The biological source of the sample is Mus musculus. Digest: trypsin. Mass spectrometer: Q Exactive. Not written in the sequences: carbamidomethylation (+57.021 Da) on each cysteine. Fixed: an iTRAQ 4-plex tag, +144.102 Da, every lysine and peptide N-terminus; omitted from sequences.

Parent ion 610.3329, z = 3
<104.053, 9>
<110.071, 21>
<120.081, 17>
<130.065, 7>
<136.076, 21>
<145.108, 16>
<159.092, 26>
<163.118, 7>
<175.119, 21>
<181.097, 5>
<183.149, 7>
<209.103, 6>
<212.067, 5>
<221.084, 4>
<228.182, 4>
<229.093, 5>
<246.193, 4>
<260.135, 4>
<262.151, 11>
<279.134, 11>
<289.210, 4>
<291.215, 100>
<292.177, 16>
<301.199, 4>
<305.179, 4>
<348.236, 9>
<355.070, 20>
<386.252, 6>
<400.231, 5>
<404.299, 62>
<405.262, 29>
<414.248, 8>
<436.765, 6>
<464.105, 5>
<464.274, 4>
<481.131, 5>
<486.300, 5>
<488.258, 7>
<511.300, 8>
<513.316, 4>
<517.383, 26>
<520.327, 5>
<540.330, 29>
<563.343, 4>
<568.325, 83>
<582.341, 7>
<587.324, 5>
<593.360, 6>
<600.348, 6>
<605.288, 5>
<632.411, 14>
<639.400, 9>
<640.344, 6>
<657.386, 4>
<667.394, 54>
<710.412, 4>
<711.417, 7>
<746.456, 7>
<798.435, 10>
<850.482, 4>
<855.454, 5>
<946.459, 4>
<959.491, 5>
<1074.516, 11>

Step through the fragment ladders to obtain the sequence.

Taking the precursor at m/z 610.3329 with its charge of 3+, we get a neutral mass of 1827.977 Da.

y series read C-terminus first; origin at water plus a proton (19.018):
y1 291.215: +272.197 = K(+144.10)
y2 404.299: +113.084 = L/I
y3 517.383: +113.084 = L/I
y4 632.411: +115.028 = D
y5 746.456: +114.045 = N
From the last y ion up to MH+: 1082.53 = an open gap

b-ion series, N-terminus onward, starting at 1.007 (a proton):
b1 292.177: +291.170 = F with the terminal +144.10
b2 405.262: +113.085 = L/I
b3 568.325: +163.063 = Y
b4 667.394: +99.069 = V
b5 798.435: +131.041 = M
b6 855.454: +57.019 = G

From b 855.454, y 746.456 and the neutral mass: 228.08 = a mass that would fit M + P, or N + N

Sequence with mass gaps: FLYVMG{228.08}NDLLK. Leu and Ile weigh the same, so both are written L.

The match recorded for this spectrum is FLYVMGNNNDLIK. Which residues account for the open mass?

NN accounts for the 228.08 gap (calc. 228.086).
The peptide's calculated mass is 1827.980 Da.

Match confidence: confident, 99%
Annotated peaks: y1 at 291.215, y2 at 404.299, y3 at 517.383, y4 at 632.411, y5 at 746.456, b1 at 292.177, b2 at 405.262, b3 at 568.325, b4 at 667.394, b5 at 798.435, b6 at 855.454, a3 at 540.330, a4 at 639.400, int NN at 229.093, immonium M at 104.053, immonium F at 120.081, immonium Y at 136.076, whole tag at 145.108